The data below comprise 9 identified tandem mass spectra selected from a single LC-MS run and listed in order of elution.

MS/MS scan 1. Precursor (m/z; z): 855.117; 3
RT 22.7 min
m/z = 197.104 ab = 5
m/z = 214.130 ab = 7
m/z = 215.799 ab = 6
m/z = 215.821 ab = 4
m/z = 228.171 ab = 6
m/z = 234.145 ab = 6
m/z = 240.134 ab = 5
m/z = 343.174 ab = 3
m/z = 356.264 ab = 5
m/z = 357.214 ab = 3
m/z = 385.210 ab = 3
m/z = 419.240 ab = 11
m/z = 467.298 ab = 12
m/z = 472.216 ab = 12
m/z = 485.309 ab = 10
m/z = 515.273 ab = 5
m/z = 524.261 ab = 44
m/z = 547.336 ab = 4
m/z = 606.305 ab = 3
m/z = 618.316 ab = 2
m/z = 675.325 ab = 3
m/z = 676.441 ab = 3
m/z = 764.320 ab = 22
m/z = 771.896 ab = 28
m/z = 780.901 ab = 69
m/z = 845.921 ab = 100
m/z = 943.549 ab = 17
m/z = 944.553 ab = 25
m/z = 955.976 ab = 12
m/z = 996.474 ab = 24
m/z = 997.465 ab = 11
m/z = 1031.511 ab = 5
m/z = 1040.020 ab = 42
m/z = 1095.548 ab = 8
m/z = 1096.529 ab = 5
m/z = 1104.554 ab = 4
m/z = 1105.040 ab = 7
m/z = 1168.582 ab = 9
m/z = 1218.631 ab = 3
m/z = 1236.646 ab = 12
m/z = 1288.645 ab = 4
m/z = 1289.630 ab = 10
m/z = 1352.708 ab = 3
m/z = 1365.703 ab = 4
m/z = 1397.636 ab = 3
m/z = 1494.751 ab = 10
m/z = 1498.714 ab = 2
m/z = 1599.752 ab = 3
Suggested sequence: KVKEPAPTLTTGESKPHSGPGTESK - 90%
Modified residues: none; Bond coverage: 11 of 24; Protein: Ankyrin repeat domain-containing protein 11 (Ankrd11, E9Q4F7); Protein positions: 1637-1661
Peak identities: 228.171 is b2, 234.145 is y2, 356.264 is b3, 357.214 is int VKE, 467.298 is b4-H2O, 485.309 is b4, 606.305 is y12^2, 618.316 is y6, 675.325 is y7, 955.976 is y19^2, 996.474 is y10, 1031.511 is y21-NH3^2, 1040.020 is y21^2, 1095.548 is y22-H2O^2, 1104.554 is y22^2, 1168.582 is y23^2, 1498.714 is y15, 1599.752 is y16

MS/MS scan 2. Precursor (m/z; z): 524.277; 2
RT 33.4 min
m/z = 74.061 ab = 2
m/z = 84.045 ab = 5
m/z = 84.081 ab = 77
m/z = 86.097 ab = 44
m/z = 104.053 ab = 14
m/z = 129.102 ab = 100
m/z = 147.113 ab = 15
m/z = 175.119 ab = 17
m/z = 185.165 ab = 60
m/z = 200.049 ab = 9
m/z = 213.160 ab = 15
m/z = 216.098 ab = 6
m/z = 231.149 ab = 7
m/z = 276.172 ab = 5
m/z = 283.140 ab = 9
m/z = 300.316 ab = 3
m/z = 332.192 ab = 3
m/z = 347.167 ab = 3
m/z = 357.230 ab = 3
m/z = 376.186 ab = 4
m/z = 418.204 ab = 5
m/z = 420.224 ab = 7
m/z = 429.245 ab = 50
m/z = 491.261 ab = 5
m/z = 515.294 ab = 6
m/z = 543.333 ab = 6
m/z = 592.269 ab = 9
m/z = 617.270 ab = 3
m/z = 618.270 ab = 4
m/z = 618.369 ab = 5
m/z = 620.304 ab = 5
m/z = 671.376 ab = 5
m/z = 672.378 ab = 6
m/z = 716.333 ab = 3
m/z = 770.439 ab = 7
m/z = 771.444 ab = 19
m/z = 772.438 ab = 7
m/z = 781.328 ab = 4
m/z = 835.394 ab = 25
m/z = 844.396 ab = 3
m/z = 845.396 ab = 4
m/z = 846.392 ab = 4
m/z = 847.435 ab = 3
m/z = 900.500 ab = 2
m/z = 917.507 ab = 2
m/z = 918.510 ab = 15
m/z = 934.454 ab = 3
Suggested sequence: LVSQEAWSK - 99%
Modified residues: none; Bond coverage: 6 of 8; Protein: Ubiquitin carboxyl-terminal hydrolase 48 (Usp48, Q3V0C5); Protein positions: 665-673
Peak identities: 84.045 is imm. E-H2O, 84.081 is imm. K-NH3, 86.097 is imm. L/I, 129.102 is y1-H2O, 147.113 is y1, 185.165 is a2, 213.160 is b2, 418.204 is y7^2, 420.224 is y3, 491.261 is y4, 620.304 is y5, 835.394 is y7, 934.454 is y8

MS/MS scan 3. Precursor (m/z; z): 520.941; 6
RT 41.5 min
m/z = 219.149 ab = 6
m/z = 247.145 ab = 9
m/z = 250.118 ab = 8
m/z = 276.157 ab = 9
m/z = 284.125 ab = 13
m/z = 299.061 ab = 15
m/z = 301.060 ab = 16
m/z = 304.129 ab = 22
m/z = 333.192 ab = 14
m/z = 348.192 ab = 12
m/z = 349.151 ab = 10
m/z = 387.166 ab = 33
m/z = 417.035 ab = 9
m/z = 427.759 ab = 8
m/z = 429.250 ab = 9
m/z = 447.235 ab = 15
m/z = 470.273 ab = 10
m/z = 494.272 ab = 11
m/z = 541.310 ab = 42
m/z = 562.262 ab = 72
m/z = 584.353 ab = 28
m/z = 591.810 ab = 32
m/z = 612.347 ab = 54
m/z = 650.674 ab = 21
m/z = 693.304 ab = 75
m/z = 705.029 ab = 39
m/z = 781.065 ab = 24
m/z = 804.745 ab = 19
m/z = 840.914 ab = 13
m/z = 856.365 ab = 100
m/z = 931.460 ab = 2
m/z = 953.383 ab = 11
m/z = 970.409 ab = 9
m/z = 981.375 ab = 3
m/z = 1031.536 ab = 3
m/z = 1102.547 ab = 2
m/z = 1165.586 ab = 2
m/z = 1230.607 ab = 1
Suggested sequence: ERIAAAPADLYLRPGSEQPGRPGSHGYVR - 90%
Modified residues: none; Bond coverage: 10 of 28; Protein: Nuclear receptor corepressor 1 (Ncor1, Q60974); Protein positions: 1743-1771
Peak identities: 284.125 is int PAD, 470.273 is b4, 494.272 is y4, 541.310 is b5, 584.353 is a6, 591.810 is y11^2, 612.347 is b6, 650.674 is y18^3, 705.029 is y19^3, 781.065 is y21^3, 804.745 is y22^3, 840.914 is y16^2, 1165.586 is y11-NH3
Likely also present: ANYMDNWK, charge 2, m/z 521.23; its peaks: 333.192 is y2, 349.151 is b3, 447.235 is y3, 562.262 is y4, 693.304 is y5, 856.365 is y6, 970.409 is y7

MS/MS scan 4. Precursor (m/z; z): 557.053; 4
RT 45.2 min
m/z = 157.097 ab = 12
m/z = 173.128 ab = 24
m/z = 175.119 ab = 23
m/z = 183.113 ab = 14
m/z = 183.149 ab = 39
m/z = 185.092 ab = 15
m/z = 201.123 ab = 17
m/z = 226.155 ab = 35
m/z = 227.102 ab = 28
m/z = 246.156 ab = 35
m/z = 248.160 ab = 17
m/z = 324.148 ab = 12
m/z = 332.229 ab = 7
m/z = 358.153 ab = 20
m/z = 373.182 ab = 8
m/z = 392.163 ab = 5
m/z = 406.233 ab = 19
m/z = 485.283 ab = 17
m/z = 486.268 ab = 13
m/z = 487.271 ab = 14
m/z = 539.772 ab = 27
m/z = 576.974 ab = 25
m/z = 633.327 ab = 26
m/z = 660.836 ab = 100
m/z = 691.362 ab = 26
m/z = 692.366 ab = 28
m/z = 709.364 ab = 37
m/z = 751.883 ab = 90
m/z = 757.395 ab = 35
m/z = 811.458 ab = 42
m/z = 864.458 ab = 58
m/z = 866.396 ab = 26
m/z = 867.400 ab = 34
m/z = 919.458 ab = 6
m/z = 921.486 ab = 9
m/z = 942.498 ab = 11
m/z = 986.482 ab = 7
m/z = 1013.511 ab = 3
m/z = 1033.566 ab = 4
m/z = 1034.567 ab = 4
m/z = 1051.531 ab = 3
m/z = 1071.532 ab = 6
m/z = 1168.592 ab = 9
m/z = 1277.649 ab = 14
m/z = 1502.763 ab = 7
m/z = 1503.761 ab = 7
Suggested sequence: ISSPIPKPQPEFRNDGLTTK - 90%
Modified residues: none; Bond coverage: 5 of 19; Protein: Histone-lysine N-methyltransferase, H3 lysine-36 specific (Nsd1, O88491); Protein positions: 631-650
Peak identities: 173.128 is a2, 183.113 is b2-H2O, 201.123 is b2, 248.160 is y2, 751.883 is y13^2, 864.458 is y15^2, 1277.649 is y11, 1502.763 is y13, 1503.761 is y13 isotope

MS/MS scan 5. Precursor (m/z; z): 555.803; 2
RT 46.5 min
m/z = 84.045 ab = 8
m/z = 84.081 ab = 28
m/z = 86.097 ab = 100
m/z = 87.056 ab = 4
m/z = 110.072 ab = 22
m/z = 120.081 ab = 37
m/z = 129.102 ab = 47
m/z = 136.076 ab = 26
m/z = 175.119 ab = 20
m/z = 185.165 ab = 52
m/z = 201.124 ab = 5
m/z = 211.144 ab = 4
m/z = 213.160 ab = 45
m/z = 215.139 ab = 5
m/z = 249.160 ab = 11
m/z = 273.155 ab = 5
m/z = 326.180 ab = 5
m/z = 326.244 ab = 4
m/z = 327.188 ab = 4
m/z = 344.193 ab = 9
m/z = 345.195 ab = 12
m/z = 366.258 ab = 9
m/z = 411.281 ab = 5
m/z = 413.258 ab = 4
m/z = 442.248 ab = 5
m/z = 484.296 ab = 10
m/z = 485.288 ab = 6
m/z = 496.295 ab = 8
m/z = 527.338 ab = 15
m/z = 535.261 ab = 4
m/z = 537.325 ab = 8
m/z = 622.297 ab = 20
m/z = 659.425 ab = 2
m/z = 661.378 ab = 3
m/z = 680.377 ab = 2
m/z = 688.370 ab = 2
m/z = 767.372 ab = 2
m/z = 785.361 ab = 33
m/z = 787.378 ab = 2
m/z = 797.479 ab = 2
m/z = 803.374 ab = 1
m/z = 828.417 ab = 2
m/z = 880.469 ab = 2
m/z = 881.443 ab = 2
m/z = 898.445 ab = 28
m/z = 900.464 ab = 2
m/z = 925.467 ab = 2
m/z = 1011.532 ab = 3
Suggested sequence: VLIYSQMTR - 99%
Modified residues: none; Bond coverage: 6 of 8; Protein: Chromatin-remodeling ATPase INO80 (Ino80, Q6ZPV2); Protein positions: 1123-1131
Peak identities: 84.045 is imm. Q-NH3, 86.097 is imm. L/I, 136.076 is imm. Y, 175.119 is y1, 185.165 is a2, 213.160 is b2, 326.244 is b3, 535.261 is y4, 622.297 is y5, 785.361 is y6, 898.445 is y7, 1011.532 is y8

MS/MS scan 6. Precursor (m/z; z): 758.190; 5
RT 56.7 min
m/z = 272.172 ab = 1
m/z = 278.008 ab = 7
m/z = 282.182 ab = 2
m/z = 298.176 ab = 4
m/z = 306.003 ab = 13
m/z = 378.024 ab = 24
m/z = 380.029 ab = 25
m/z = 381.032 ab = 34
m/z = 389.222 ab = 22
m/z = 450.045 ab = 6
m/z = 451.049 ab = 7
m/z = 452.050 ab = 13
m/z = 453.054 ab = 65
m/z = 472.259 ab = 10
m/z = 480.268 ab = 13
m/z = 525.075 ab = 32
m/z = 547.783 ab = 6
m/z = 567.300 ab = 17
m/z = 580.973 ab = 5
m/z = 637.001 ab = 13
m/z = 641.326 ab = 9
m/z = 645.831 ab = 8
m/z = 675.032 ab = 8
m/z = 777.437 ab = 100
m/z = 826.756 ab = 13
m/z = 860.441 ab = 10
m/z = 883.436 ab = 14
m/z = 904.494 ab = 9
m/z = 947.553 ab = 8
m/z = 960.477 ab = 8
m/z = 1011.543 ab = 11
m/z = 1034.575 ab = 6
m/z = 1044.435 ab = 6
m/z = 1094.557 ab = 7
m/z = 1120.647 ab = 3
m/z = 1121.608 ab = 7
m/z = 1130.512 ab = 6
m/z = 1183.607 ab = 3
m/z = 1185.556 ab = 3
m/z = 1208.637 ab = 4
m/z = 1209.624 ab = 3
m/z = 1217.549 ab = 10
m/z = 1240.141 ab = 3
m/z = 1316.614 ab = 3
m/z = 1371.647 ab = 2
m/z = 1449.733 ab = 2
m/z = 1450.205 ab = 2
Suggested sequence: SRESLSLPSHPLEHLGPALGGGGGGNTSSSGLPLSPAHR - 90%
Modified residues: none; Bond coverage: 11 of 38; Protein: Regulation of nuclear pre-mRNA domain-containing protein 2 (Rprd2, Q6NXI6); Protein positions: 1374-1412
Peak identities: 282.182 is int PAL, 298.176 is int SLP, 389.222 is y7^2, 480.268 is y4, 547.783 is b10^2, 567.300 is y5, 580.973 is b16^3, 637.001 is b18^3, 777.437 is y7, 826.756 is b26^3, 860.441 is b27^3, 883.436 is y20^2, 1011.543 is b19^2, 1034.575 is y10, 1094.557 is b10, 1121.608 is y11, 1208.637 is y12

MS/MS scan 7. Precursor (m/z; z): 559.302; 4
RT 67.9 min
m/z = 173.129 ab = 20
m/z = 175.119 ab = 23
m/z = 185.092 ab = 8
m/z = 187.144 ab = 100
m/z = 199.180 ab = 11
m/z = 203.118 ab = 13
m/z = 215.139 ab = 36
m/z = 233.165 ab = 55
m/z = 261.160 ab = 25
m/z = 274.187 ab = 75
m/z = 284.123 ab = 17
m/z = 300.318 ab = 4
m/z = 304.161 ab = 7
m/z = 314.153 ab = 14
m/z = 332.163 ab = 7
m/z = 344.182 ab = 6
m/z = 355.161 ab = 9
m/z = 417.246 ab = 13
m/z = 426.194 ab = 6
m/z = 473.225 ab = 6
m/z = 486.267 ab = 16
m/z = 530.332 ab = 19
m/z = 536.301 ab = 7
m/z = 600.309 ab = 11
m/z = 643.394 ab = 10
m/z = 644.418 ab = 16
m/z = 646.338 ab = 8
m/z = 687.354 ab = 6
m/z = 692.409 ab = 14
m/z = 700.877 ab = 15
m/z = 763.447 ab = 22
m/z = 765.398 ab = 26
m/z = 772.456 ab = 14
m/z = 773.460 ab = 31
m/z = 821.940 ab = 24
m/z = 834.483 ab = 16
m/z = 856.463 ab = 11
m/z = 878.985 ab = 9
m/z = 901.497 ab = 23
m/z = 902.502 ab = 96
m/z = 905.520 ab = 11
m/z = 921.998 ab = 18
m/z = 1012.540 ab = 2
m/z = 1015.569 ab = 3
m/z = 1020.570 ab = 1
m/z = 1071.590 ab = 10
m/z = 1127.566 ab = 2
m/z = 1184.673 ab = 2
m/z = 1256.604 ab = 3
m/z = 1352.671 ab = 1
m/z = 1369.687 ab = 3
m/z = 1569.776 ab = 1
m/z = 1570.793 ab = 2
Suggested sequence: LFMSLLEDTLSKQKNPDVR - 99%
Modified residues: none; Bond coverage: 12 of 18; Protein: Ubiquitin carboxyl-terminal hydrolase 48 (Usp48, Q3V0C5); Protein positions: 188-206
Peak identities: 175.119 is y1, 233.165 is a2, 261.160 is b2, 274.187 is y2, 314.153 is int MSL-H2O, 332.163 is int MSL, 486.267 is y4, 536.301 is y9^2, 600.309 is y5, 700.877 is y12^2, 765.398 is y13^2, 821.940 is y14^2, 856.463 is y7, 921.998 is y16^2, 1071.590 is y9, 1184.673 is y10
Likely also present: TLEEILLER, charge 2, m/z 558.32; its peaks: 215.139 is b2, 304.161 is y2, 344.182 is b3, 417.246 is y3, 473.225 is b4, 530.332 is y4, 772.456 is y6, 901.497 is y7

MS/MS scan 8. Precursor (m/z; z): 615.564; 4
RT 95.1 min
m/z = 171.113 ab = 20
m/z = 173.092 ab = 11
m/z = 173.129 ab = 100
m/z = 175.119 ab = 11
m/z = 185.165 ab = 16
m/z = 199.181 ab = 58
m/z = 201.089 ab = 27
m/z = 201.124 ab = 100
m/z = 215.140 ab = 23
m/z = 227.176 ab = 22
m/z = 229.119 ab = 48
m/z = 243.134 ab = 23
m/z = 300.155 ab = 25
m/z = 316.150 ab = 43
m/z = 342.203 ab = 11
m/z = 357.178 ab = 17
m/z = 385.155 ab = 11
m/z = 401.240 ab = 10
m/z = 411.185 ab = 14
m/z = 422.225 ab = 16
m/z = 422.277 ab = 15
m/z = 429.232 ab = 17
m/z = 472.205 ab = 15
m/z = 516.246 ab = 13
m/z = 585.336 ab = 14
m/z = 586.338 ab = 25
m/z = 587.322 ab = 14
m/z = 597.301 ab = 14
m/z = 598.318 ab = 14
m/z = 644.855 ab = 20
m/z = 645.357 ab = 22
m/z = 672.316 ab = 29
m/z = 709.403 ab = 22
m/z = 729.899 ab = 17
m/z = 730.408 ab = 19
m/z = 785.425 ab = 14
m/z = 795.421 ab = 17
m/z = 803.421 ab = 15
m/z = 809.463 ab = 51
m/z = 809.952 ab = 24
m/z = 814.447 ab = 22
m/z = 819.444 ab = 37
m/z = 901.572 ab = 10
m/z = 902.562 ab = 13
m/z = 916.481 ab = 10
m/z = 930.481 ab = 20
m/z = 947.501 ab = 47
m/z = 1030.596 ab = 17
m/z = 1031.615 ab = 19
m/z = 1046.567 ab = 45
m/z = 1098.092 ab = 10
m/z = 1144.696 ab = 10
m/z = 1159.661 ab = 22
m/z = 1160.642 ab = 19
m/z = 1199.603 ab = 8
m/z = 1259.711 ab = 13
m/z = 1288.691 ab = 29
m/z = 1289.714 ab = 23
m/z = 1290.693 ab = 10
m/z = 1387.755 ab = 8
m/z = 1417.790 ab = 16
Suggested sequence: TVDLQDAEEAVELVQYAYFKK - 99%
Modified residues: none; Bond coverage: 13 of 20; Protein: DNA replication licensing factor MCM3 (Mcm3, P25206); Protein positions: 636-656
Peak identities: 171.113 is int AV, 173.129 is a2, 201.124 is b2, 215.140 is int EL-CO, 229.119 is int DL, 243.134 is int EL, 300.155 is int EAV, 316.150 is b3, 342.203 is int VEL, 357.178 is int DLQ, 401.240 is a4, 422.277 is y3, 429.232 is b4, 472.205 is int DLQD, 585.336 is y4, 644.855 is y10^2, 645.357 is y10^2 isotope, 672.316 is b6, 729.899 is y12^2, 730.408 is y12^2 isotope, 785.425 is y13-H2O^2, 819.444 is y6, 930.481 is y7-NH3, 947.501 is y7, 1046.567 is y8, 1159.661 is y9, 1288.691 is y10, 1387.755 is y11

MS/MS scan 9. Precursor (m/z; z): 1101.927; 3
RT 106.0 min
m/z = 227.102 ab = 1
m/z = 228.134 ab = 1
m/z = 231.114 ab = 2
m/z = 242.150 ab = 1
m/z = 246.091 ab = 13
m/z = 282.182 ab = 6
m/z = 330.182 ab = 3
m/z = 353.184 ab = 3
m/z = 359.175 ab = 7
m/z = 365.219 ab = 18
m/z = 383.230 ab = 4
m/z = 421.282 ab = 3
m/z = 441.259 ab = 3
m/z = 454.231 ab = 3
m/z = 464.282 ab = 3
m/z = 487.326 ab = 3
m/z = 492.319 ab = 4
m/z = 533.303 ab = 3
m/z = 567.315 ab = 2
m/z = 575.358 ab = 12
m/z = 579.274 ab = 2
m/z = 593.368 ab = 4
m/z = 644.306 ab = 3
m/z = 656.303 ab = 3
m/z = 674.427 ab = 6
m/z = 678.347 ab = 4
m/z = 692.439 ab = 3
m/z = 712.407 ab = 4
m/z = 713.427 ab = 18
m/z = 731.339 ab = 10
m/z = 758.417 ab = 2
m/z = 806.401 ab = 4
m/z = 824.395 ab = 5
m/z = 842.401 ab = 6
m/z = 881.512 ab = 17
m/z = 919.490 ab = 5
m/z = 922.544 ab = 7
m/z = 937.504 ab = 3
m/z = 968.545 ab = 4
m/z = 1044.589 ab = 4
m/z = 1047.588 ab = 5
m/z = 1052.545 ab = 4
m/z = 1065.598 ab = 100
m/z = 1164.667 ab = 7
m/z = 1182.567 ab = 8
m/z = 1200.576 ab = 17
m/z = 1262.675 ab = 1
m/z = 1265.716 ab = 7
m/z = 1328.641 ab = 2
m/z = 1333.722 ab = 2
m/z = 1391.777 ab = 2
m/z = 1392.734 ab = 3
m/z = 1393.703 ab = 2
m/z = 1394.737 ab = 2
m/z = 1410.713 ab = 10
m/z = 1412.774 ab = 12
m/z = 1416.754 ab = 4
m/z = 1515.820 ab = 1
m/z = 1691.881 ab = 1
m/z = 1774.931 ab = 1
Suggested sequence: MNIPSTSPWSVPLPLATVFTVPSPAPEVQLK - 99%
Modified residues: none; Bond coverage: 15 of 30; Protein: Nuclear pore complex protein Nup98-Nup96 (Nup98, Q6PFD9); Protein positions: 1076-1106
Peak identities: 227.102 is int PE, 228.134 is int NI, 242.150 is int QL, 246.091 is b2, 282.182 is int PLA, 353.184 is int PSPA, 359.175 is b3, 383.230 is int PLAT, 421.282 is int PLPL, 441.259 is y8^2, 454.231 is int PEVQ, 487.326 is y4, 492.319 is int PLPLA, 533.303 is y10^2, 567.315 is int PEVQL, 593.368 is int PLPLAT, 644.306 is b6, 656.303 is int PSTSPW, 713.427 is y6, 731.339 is b7, 881.512 is y8, 968.545 is y9, 1047.588 is y10-H2O, 1065.598 is y10, 1164.667 is y11, 1182.567 is b11-H2O, 1200.576 is b11, 1265.716 is y12, 1410.713 is b13, 1412.774 is y13, 1691.881 is b16, 1774.931 is b17-H2O

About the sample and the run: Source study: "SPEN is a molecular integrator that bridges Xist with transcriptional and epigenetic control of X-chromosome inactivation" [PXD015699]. The origin of the sample is Mus musculus. The sample: material: nuclear extract; extract: GFP-trap immunoprecipitate. Digestion protease: trypsin. Instrument: Q Exactive HF-X (fragmentation by HCD).